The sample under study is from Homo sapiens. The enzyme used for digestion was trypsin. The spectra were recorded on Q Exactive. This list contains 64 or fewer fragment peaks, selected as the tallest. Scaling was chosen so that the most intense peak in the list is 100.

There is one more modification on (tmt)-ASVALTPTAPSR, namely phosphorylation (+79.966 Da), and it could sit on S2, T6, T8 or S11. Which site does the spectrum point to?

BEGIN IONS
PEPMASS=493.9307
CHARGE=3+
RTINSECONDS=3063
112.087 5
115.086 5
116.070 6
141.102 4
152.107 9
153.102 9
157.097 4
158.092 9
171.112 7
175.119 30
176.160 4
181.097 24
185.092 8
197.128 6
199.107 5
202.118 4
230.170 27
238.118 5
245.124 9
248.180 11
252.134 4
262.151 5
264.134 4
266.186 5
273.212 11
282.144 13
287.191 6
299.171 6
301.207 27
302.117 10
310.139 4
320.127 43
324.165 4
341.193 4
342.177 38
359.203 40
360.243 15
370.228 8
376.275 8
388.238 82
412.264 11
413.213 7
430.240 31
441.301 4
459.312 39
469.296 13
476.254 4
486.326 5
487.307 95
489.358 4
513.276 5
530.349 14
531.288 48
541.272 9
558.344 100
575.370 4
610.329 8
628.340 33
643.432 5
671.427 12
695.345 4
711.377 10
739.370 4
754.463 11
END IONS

The answer is T6, corresponding to (tmt)-ASVALT(ph)PTAPSR. For y5 at 531.288 and y6 at 628.340, T6 gives a match and placement on T8 gives none. ion(s): b2 at 388.238, b3 at 487.307 and b4 at 558.344 | fits: T6 | does not fit: S2. The evidence from y3 at 359.203, y5 at 531.288 and y6 at 628.340 fits T6 and not S11.

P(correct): 0.99
Fragment matches: 175.119 -> y1; 262.151 -> y2; 359.203 -> y3; 430.240 -> y4; 531.288 -> y5; 628.340 -> y6; 301.207 -> b1; 388.238 -> b2; 487.307 -> b3; 558.344 -> b4; 671.427 -> b5; 158.092 -> y1-NH3; 245.124 -> y2-NH3; 341.193 -> y3-H2O; 342.177 -> y3-NH3; 413.213 -> y4-NH3; 513.276 -> y5-H2O; 610.329 -> y6-H2O; 711.377 -> y7-H3PO4; 370.228 -> b2-H2O; 469.296 -> b3-H2O; 754.463 -> b6-H3PO4; 273.212 -> a1; 360.243 -> a2; 459.312 -> a3; 530.349 -> a4; 643.432 -> a5; 157.097 -> PS-CO internal; 171.112 -> VA internal; 181.097 -> PT-H2O internal; 185.092 -> PS internal; 199.107 -> PT internal; 112.087 -> imm(R-NH3); 230.170 -> intact tag